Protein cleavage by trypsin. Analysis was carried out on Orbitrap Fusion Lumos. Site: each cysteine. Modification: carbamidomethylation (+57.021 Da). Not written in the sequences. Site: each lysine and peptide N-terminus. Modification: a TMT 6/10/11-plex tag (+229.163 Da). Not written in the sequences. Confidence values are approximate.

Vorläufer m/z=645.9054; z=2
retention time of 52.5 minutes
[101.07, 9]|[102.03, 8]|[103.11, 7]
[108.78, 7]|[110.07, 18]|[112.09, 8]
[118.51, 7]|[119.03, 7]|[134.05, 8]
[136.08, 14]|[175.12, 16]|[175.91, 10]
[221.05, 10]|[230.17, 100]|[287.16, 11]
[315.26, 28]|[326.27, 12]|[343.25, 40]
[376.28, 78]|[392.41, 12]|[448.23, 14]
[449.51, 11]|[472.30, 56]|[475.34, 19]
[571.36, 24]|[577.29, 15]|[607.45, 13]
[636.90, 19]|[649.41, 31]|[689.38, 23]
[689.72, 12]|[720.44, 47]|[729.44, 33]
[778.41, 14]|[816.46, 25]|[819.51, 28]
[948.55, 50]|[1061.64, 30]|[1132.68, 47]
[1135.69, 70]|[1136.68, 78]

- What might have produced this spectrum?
  IEVASSVK, near certain, 99%

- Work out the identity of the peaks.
  230.17 tag ion
315.26 a1
343.25 b1
376.28 y1
472.30 b2
475.34 y2
571.36 b3
636.90 prec-H2O++
649.41 y4
720.44 y5
729.44 b5
816.46 b6
819.51 y6
948.55 y7

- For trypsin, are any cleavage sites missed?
  None were missed.

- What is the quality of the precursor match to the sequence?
  The calculated value is m/z 645.9053, and the resulting error is +0.2 ppm.